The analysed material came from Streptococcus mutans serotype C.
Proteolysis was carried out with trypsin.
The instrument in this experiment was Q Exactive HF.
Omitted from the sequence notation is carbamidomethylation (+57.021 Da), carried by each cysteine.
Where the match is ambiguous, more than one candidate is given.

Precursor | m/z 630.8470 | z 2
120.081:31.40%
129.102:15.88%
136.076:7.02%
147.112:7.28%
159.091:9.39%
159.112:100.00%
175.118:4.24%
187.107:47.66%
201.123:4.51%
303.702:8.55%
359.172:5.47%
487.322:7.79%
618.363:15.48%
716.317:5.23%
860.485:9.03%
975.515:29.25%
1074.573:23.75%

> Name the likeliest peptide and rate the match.
SVVDELMNLIK, probability 99%

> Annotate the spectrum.
159.112 -> a2+, 187.107 -> b2+, 975.515 -> y8+, 1074.573 -> y9+, 129.102 -> y1-H2O+, 618.363 -> y5+, 860.485 -> y7+, 487.322 -> y4+, 147.112 -> y1+, 359.172 -> internal LMN

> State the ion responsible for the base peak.
At m/z 159.112 the ion is a2+, which denotes the first 2 residues (SV), charge 1+, minus CO.